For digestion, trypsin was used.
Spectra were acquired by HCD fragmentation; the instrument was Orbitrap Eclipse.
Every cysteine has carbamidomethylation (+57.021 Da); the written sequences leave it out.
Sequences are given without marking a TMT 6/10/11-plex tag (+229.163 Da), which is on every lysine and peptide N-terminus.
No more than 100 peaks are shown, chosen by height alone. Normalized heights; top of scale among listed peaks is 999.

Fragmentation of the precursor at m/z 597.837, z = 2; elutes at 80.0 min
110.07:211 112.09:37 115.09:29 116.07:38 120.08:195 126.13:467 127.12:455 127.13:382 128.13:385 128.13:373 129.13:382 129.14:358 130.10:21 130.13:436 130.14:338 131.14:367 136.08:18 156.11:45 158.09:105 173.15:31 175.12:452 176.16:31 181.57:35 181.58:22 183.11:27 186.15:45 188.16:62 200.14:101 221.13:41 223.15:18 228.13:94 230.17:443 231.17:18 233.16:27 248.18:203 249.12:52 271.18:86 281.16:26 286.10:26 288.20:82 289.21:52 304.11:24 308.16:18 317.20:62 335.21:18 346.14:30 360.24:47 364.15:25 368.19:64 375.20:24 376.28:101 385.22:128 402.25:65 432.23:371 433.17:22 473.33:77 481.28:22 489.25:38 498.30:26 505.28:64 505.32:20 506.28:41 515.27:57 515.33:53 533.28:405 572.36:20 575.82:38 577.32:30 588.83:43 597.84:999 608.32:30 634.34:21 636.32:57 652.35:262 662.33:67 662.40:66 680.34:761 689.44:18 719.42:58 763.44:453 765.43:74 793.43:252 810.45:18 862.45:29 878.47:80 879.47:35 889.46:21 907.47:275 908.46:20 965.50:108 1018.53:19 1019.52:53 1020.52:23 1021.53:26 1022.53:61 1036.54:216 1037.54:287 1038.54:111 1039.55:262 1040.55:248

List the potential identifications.
SDTFINLR (99%)

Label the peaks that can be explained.
112.09: immonium R-NH3
120.08: immonium F
126.13: tag reporter
127.12: tag reporter
127.13: tag reporter
128.13: tag reporter
128.13: tag reporter
129.13: tag reporter
129.14: tag reporter
130.13: tag reporter
130.14: tag reporter
131.14: tag reporter
158.09: y1-NH3+
175.12: y1+
200.14: int. IN-CO
221.13: int. TF-CO
228.13: int. IN
230.17: intact tag
231.17: intact tag isotope
249.12: int. TF
271.18: y2-NH3+
288.20: y2+
317.20: b1+
346.14: int. DTF-H2O
364.15: int. DTF
375.20: int. FIN
385.22: y3-NH3+
402.25: y3+
432.23: b2+
498.30: y4-NH3+
505.28: a3+
506.28: a3+ isotope
515.27: b3-H2O+
515.33: y4+
533.28: b3+
588.83: precursor-H2O++
597.84: precursor++
652.35: a4+
662.33: b4-H2O+
662.40: y5+
680.34: b4+
763.44: y6+
765.43: a5+
793.43: b5+
878.47: y7+
879.47: a6+
889.46: b6-H2O+
907.47: b6+

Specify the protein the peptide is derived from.
Calpain-2 catalytic subunit (Capn2, O08529), residues 462 to 469 (not unique: other genes encoding it, 1).

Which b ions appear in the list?
b1, b2, b3, b4, b5 and b6.

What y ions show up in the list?
y1, y2, y3, y4, y5, y6 and y7.